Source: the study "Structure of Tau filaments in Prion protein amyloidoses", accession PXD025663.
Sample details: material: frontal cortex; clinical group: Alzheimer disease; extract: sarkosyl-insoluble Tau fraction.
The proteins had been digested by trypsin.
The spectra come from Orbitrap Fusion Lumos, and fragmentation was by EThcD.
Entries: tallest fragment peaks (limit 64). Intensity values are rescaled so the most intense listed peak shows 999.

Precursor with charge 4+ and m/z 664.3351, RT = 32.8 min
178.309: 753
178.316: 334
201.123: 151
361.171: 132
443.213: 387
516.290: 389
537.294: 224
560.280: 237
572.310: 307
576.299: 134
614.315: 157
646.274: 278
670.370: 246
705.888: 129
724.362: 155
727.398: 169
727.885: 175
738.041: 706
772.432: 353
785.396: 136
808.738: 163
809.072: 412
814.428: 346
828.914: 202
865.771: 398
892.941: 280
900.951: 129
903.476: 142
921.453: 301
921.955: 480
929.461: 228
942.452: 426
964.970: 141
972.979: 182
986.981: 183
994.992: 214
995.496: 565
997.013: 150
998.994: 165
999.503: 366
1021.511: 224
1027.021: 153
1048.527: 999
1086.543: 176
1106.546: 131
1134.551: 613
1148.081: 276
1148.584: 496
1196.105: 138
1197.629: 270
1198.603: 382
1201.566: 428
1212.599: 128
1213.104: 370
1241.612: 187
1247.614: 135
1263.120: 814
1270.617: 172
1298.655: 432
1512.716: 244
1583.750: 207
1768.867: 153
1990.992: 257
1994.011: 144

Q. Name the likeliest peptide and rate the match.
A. VDEVPGLSGQSDDVPAGKDIVDGKEK
Estimated probability: 99%

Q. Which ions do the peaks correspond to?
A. 201.123 = int. LS; 361.171 = c3; 443.213 = b4; 516.290 = y9²⁺; 560.280 = z5; 572.310 = z11²⁺; 576.299 = y5; 614.315 = c6; 670.370 = z13²⁺; 727.398 = c7; 727.885 = z14²⁺; 738.041 = y22³⁺; 772.432 = z7; 785.396 = z15²⁺; 808.738 = z24³⁺; 809.072 = z24³⁺+i; 814.428 = c8; 828.914 = z16²⁺; 892.941 = z17²⁺; 900.951 = y17²⁺; 903.476 = y8; 921.453 = z18²⁺; 921.955 = z18²⁺+i; 929.461 = y18²⁺; 942.452 = c19²⁺; 964.970 = z19²⁺; 972.979 = y19²⁺; 998.994 = c20²⁺; 999.503 = c10; 1021.511 = z20²⁺; 1048.527 = c21²⁺; 1086.543 = c11; 1134.551 = c23²⁺; 1148.081 = z23²⁺; 1148.584 = z23²⁺+i; 1198.603 = c24²⁺; 1201.566 = c12; 1212.599 = z24²⁺; 1263.120 = c25²⁺; 1512.716 = c15; 1583.750 = c16; 1768.867 = c18

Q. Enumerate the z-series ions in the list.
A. z5, z7, z11, z13, z14, z15, z16, z17, z18, z19, z20, z23 and z24.

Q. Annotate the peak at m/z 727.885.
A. m/z: 727.885 | Ion: z14²⁺ | Description: the last 14 residues (DVPAGKDIVDGKEK), charge 2+